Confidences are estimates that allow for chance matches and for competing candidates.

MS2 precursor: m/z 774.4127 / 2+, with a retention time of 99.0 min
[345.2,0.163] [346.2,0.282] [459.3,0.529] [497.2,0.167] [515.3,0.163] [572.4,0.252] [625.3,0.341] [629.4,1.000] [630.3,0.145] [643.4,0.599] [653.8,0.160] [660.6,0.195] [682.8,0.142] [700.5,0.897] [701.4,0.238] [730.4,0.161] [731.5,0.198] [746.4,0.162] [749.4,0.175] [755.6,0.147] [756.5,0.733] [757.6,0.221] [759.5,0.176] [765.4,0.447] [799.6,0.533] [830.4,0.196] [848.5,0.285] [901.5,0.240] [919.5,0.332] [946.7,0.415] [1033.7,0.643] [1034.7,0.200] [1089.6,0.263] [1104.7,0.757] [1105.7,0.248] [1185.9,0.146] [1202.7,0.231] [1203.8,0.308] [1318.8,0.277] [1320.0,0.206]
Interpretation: TQDVASFVAGLLGNR [very strong]
PTMs: none | Formula: C67H110N20O22 | Theoretical neutral mass: 1546.8104 Da | Precursor mass error: +0.3 ppm | Matched intensity: 72% | Measured neutral mass: 1546.811 Da | Stretches of unproven order: T1-Q2, G13-R15
Ion assignments: 345.2 (b_3), 346.2 (y_3), 459.3 (y_4), 497.2 (b_5-H2O), 515.3 (b_5), 572.4 (y_5), 629.4 (y_6), 630.3 (y_6 isotope), 700.5 (y_7), 701.4 (y_7 isotope), 749.4 (b_7), 765.4 (precursor-H2O++), 799.6 (y_8), 830.4 (b_8-H2O), 848.5 (b_8), 901.5 (b_9-H2O), 919.5 (b_9), 946.7 (y_9), 1033.7 (y_10), 1034.7 (y_10 isotope), 1089.6 (b_11), 1104.7 (y_11), 1105.7 (y_11 isotope), 1202.7 (b_12), 1203.8 (y_12), 1318.8 (y_13)

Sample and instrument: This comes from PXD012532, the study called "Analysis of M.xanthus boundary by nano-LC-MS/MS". Origin (species): Myxococcus xanthus DK 1622. Sample conditions: strain: DK1622; material: colony cells from interaction zone; medium: CTT agar (1.5%); pairing: wild type with wild type (non-boundary); genotype: wild type. Proteolysis: trypsin. Spectra from LTQ Orbitrap Velos, fragmentation method CID. The fragment scans are low resolution (about ±0.5 m/z).